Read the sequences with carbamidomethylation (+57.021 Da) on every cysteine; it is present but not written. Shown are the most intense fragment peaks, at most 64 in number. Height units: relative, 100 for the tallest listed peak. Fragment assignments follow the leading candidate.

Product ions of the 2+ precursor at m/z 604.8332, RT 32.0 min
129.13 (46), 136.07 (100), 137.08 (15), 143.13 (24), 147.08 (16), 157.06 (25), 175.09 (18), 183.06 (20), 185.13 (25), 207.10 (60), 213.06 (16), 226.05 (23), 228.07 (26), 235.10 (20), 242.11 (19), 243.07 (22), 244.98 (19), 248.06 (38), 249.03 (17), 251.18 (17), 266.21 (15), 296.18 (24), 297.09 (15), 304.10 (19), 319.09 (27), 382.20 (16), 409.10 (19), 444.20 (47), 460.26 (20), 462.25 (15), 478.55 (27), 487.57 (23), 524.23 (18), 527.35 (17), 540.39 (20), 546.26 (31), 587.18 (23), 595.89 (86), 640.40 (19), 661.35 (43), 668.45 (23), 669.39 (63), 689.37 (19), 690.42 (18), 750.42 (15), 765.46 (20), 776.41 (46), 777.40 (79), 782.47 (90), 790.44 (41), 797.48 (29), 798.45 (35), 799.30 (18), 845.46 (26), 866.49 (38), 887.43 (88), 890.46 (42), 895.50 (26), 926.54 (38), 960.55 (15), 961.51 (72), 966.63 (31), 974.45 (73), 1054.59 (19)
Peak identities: 185.13 y1 | 669.39 y5 | 782.47 y6 | 895.50 y7 | 966.63 y8 | 243.07 b2 | 797.48 b7 | 266.21 y2-H2O | 765.46 y6-NH3 | 226.05 b2-NH3 | 296.18 b3-H2O | 540.39 y4 or b5 | 595.89 prec-H2O^2
ID: QNALLEQQVR[Label:13C(6)15N(4)] 99%
Monoisotopic mass: 1207.6549 Da
Explained intensity: 23%
Backbone bonds with an ion: 6 of 9
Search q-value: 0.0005
Source protein: Protein max (MAX, P61244)
Position in protein: 91-100
Protein's organism: Homo sapiens
Measured neutral mass: 1207.652 Da

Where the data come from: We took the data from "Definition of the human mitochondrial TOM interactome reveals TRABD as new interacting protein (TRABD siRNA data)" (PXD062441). Sample: Homo sapiens. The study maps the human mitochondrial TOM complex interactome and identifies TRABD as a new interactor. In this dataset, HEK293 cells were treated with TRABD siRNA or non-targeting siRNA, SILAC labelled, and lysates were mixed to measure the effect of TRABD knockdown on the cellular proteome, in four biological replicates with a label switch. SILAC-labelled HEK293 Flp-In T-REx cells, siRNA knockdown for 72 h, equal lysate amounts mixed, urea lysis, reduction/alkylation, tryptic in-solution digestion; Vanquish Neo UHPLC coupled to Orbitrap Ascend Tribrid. Experimental condition: strain: HEK293 Flp-In T-REx; material: whole cell lysate; medium: SILAC DMEM high glucose with 10% dialyzed FBS; time: 72 h after siRNA transfection; silac mix: TRABD siRNA versus non-targeting siRNA. Digest: trypsin. Tandem mass spectra were obtained on Orbitrap Ascend by means of HCD fragmentation. The fragment scans are low resolution (about ±0.5 m/z).